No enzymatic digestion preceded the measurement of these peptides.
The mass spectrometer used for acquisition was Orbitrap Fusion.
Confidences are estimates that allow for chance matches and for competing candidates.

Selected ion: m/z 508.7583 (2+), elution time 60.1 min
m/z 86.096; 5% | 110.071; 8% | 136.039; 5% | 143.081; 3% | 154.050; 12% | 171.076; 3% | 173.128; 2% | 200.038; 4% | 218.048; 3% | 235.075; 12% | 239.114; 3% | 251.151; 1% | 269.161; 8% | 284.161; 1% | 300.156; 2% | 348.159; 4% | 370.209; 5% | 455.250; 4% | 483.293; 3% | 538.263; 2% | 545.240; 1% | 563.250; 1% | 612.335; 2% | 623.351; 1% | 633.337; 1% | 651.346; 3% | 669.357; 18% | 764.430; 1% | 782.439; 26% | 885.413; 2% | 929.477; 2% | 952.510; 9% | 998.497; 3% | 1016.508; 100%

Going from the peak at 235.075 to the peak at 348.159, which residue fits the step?
Observed difference: 113.084. Matching residue: leucine or isoleucine (L/I). Residue mass: 113.084.

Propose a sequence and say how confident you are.
SM[+15.9949]LGEITHL
Match confidence: 99%

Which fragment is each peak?
ion	m/z
imm L/I	86.096
imm H	110.071
b2-64	171.076
b2	235.075
y2-18	251.151
y2	269.161
b3-64	284.161
internal LGE	300.156
b3	348.159
y3	370.209
y4	483.293
y5	612.335
y6-18	651.346
y6	669.357
y7-18	764.430
y7	782.439
b8	885.413
y8	929.477
parent	1016.508

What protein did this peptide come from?
Protein MTSS 1 (MTSS1, O43312), residues 211 to 219.